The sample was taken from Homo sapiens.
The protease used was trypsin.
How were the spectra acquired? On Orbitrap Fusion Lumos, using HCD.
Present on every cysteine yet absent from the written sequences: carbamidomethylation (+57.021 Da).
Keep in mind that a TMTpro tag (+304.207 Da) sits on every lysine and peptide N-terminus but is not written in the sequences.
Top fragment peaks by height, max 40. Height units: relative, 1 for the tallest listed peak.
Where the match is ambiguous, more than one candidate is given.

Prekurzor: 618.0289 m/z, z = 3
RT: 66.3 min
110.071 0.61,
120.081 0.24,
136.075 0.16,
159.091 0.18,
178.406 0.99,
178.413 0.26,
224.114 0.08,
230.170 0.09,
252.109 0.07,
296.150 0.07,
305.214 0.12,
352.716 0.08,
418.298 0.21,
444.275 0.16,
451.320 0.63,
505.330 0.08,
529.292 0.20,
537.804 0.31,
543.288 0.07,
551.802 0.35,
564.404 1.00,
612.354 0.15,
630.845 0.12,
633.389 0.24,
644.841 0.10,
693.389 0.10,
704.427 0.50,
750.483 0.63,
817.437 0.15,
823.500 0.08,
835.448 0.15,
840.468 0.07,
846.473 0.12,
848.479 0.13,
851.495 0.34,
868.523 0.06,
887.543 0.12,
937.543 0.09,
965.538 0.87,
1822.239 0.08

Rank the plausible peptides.
LSQAFNHWLK [very high, 99%]

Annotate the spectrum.
H immonium: 110.071
F immonium: 120.081
W immonium: 159.091
NH-CO internal: 224.114
NH internal: 252.109
whole tag: 305.214
b1: 418.298
y4++: 444.275
y1: 451.320
b2: 505.330
b7-NH3++: 543.288
b7++: 551.802
y2: 564.404
parent-NH3+++: 612.354
b3: 633.389
b8++: 644.841
b4: 704.427
y3: 750.483
a5: 823.500
b5: 851.495
y4: 887.543
a6: 937.543
b6: 965.538

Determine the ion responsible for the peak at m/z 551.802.
The peak at m/z 551.802 is assigned to b7++, which represents the first 7 residues (LSQAFNH), charge 2+.

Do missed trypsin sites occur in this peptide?
It has none.

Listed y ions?
y1, y2, y3 and y4.

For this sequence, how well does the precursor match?
Calc. m/z 618.0290, error -0.2 ppm.